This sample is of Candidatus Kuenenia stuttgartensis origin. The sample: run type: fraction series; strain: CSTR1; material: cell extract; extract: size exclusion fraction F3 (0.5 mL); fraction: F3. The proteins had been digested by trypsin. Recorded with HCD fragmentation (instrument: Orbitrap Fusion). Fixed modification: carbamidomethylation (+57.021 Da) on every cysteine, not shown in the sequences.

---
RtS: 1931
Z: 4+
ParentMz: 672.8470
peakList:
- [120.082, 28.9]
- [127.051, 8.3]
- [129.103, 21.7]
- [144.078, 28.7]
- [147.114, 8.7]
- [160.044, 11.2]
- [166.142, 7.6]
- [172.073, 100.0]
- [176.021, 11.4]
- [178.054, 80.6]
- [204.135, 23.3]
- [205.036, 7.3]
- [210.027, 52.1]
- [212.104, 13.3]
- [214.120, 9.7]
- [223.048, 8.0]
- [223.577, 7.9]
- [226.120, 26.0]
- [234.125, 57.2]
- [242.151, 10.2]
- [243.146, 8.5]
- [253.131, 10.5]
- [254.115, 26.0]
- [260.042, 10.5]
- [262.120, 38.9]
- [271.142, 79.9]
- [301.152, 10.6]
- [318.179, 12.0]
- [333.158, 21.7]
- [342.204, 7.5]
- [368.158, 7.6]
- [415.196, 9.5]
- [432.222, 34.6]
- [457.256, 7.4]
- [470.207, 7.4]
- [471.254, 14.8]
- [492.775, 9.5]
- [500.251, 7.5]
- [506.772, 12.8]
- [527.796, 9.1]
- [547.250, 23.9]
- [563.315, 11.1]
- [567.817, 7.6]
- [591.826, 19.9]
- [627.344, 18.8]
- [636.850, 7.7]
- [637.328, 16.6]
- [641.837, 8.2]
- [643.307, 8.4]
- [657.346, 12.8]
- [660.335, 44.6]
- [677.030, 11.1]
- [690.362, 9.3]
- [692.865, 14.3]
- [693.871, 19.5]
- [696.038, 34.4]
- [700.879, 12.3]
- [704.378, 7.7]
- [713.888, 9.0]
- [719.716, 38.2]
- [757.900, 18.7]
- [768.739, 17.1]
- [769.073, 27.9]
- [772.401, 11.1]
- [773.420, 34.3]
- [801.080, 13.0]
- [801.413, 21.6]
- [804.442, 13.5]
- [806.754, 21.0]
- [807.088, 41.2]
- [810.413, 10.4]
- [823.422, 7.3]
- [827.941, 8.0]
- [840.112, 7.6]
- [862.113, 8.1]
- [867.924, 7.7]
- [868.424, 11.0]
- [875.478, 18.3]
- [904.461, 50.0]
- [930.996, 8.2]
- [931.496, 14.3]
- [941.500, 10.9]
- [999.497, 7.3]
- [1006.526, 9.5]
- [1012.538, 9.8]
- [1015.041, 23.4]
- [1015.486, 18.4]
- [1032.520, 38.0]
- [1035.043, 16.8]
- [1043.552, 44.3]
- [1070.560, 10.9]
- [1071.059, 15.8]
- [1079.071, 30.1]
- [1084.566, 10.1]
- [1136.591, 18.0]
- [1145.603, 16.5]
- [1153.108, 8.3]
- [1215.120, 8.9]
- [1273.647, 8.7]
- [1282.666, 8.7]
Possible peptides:
  NGVNFAGPAPRPLDHLQMILDNNGK, very strong
Molecular formula: C117H186N36O35S
Monoisotopic mass: 2687.3602 Da
Precursor error: -0.5 ppm
Explained intensity: 63%
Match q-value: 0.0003
Protein match: Similar to the Rieske Protein II of bc1 complex (qcrB, Q1Q5P2)
Protein positions: 132-156
Taxon: Kuenenia stuttgartiensis
Measured neutral mass: 2687.359 Da
Order not shown by the fragments: N1-G2, G7-A9, P10-D14
Explained peaks:
- 147.114: y1
- 204.135: y2
- 318.179: y3
- 432.222: y4
- 547.250: y5
- 660.335: y6
- 773.420: y7
- 904.461: y8
- 1032.520: y9
- 1145.603: y10
- 1282.666: y11
- 641.837: y11^2
- 930.996: y16^2
- 1043.552: y19^2
- 696.038: y19^3
- 1079.071: y20^2
- 719.716: y20^3
- 768.739: y21^3
- 806.754: y22^3
- 172.073: b2
- 271.142: b3
- 772.401: b15^2
- 129.103: y1-H2O
- 301.152: y3-NH3
- 415.196: y4-NH3
- 643.307: y6-NH3
- 1015.486: y9-NH3
- 1035.043: y19-NH3^2
- 1070.560: y20-NH3^2
- 253.131: b3-H2O
- 254.115: b3-NH3
- 368.158: b4-NH3
- 1006.526: b19-NH3^2
- 144.078: a2
- 243.146: a3
- 214.120: internal-VN
- 226.120: internal-AGP
- 234.125: internal-NF-CO
- 242.151: internal-LQ
- 262.120: internal-NF
- 333.158: internal-NFA
- 342.204: internal-ILD
- 704.378: internal-PLDHLQ
- 120.082: F immonium
- 769.073: y21^3 13C
- 807.088: y22^3 13C
- 931.496: y16^2 13C
- 1071.059: y20-NH3^2 13C